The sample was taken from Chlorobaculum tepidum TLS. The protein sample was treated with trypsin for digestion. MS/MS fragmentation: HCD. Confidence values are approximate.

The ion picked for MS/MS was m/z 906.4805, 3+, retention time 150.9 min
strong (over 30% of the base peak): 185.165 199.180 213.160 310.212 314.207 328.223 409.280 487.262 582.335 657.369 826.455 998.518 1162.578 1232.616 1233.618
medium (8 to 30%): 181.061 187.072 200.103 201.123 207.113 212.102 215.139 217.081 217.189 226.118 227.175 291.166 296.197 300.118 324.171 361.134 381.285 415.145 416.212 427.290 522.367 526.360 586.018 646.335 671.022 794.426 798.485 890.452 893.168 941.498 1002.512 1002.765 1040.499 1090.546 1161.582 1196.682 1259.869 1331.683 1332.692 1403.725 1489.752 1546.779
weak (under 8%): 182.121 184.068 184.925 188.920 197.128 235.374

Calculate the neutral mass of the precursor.
2716.420 Da, found by subtracting 1.00728 from the m/z and multiplying the difference by 3.

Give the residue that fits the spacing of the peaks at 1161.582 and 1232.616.
A gap of 71.034 fits alanine (A), residue mass 71.037.

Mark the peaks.
185.165 int(VL-CO), 197.128 int(IT-H2O), 199.180 a(2), 201.123 int(TV), 212.102 int(PN), 213.160 int(VL), 215.139 int(IT), 217.081 int(DT), 227.175 b(2), 296.197 int(ITV-H2O), 310.212 b(3)-H2O, 314.207 int(ITV), 328.223 b(3), 361.134 int(TSGD), 409.280 b(4)-H2O, 427.290 b(4), 487.262 y(4), 522.367 b(5)-H2O, 582.335 y(5)-H2O, 657.369 y(6), 794.426 y(7), 941.498 y(8), 998.518 y(9), 1161.582 y(10), 1232.616 y(11), 1233.618 y(11) iso1, 1331.683 y(12), 1332.692 y(12) iso1, 1489.752 y(14), 1546.779 y(15)

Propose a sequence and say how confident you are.
LITVLVATSGDTGSAVAYGFHGIPNTR
ID confidence: 0.99

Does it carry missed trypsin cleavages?
No missed sites.

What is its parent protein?
Threonine synthase (thrC, Q8KAW6), residues 128 to 154.

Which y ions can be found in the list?
y4, y6, y7, y8, y9, y10, y11, y12, y14 and y15.

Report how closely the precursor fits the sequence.
From the calculated m/z, 906.4801, an error of +0.5 ppm follows.